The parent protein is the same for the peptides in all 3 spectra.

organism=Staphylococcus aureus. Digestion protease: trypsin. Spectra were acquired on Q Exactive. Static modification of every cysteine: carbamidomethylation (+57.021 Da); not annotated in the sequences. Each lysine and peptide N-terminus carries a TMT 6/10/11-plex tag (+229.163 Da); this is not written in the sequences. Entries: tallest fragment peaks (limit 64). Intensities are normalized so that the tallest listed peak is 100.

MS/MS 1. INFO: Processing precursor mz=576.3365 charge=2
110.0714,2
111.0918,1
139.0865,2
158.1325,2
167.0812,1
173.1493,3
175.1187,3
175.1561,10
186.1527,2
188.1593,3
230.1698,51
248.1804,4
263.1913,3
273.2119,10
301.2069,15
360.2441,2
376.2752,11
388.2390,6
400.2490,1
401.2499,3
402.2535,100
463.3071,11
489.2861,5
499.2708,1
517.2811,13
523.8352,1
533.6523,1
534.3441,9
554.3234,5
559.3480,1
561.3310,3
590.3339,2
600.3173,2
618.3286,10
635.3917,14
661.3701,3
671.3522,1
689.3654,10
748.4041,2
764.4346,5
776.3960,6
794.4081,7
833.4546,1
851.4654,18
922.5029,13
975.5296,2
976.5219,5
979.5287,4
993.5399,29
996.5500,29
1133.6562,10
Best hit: ASETASK, almost certain
Peak assignments: 376.2752 = y1; 463.3071 = y2; 534.3441 = y3; 635.3917 = y4; 764.4346 = y5; 851.4654 = y6; 301.2069 = b1; 388.2390 = b2; 517.2811 = b3; 618.3286 = b4; 689.3654 = b5; 776.3960 = b6; 833.4546 = y6-H2O; 499.2708 = b3-H2O; 600.3173 = b4-H2O; 671.3522 = b5-H2O; 273.2119 = a1; 360.2441 = a2; 489.2861 = a3; 590.3339 = a4; 661.3701 = a5; 748.4041 = a6; 230.1698 = cleaved tag

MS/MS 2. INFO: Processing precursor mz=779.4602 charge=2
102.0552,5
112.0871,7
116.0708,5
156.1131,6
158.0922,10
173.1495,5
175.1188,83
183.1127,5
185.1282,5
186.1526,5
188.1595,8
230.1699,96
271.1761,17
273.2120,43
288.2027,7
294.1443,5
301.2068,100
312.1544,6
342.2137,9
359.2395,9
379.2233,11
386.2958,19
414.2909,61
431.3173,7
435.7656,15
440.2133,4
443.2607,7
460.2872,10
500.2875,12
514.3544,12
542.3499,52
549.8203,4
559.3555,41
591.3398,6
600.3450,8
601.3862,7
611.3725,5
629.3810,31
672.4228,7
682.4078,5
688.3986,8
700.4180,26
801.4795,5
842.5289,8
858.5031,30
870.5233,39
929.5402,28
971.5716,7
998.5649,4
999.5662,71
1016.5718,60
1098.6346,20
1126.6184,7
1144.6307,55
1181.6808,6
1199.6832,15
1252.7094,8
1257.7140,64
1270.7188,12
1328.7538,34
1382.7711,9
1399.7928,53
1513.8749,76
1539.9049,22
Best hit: ALQSAGLEVTAIR, almost certain
Peak assignments: 175.1188 = y1; 288.2027 = y2; 359.2395 = y3; 460.2872 = y4; 559.3555 = y5; 688.3986 = y6; 801.4795 = y7; 858.5031 = y8; 929.5402 = y9; 1016.5718 = y10; 1144.6307 = y11; 1257.7140 = y12; 301.2068 = b1; 414.2909 = b2; 542.3499 = b3; 629.3810 = b4; 700.4180 = b5; 870.5233 = b7; 999.5662 = b8; 1098.6346 = b9; 1199.6832 = b10; 1270.7188 = b11; 158.0922 = y1-NH3; 271.1761 = y2-NH3; 342.2137 = y3-NH3; 443.2607 = y4-NH3; 998.5649 = y10-H2O; 1126.6184 = y11-H2O; 611.3725 = b4-H2O; 682.4078 = b5-H2O; 1181.6808 = b10-H2O; 1252.7094 = b11-H2O; 273.2120 = a1; 386.2958 = a2; 514.3544 = a3; 601.3862 = a4; 672.4228 = a5; 842.5289 = a7; 971.5716 = a8; 185.1282 = internal AI; 102.0552 = imm E; 112.0871 = imm R-NH3; 230.1699 = cleaved tag

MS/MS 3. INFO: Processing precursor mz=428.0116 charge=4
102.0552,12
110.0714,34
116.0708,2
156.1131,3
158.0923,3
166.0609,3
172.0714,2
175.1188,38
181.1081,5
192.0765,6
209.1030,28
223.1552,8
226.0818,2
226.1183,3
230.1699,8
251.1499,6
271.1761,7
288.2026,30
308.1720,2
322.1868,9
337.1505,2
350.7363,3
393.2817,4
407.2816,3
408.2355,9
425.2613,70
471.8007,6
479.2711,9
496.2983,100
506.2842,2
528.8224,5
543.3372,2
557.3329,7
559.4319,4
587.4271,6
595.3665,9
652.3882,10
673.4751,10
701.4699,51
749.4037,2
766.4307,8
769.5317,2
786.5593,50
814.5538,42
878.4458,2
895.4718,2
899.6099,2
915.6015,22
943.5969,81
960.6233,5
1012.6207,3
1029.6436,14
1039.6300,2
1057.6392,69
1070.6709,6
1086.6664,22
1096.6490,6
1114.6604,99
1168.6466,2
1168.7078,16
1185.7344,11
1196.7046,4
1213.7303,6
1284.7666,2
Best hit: KNIENGVAHIR, almost certain
Peak assignments: 175.1188 = y1; 288.2026 = y2; 425.2613 = y3; 496.2983 = y4; 595.3665 = y5; 652.3882 = y6; 766.4307 = y7; 895.4718 = y8; 587.4271 = b1; 701.4699 = b2; 814.5538 = b3; 943.5969 = b4; 1057.6392 = b5; 1114.6604 = b6; 1213.7303 = b7; 1284.7666 = b8; 158.0923 = y1-NH3; 271.1761 = y2-NH3; 408.2355 = y3-NH3; 479.2711 = y4-NH3; 749.4037 = y7-NH3; 878.4458 = y8-NH3; 1039.6300 = b5-H2O; 1096.6490 = b6-H2O; 1196.7046 = b7-NH3; 559.4319 = a1; 673.4751 = a2; 786.5593 = a3; 915.6015 = a4; 1029.6436 = a5; 1086.6664 = a6; 1185.7344 = a7; 172.0714 = internal NG; 181.1081 = internal AH-CO; 209.1030 = internal AH; 223.1552 = internal HI-CO; 251.1499 = internal HI; 308.1720 = internal VAH; 322.1868 = internal AHI; 102.0552 = imm E; 110.0714 = imm H; 230.1699 = cleaved tag

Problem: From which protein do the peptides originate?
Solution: Small ribosomal subunit protein uS11 (rpsK, P66356).

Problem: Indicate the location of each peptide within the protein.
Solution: KNIENGVAHIR (14-24), ASETASK (66-72), ALQSAGLEVTAIR (99-111).

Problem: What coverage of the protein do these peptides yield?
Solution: 31 of 129 residues covered (24%).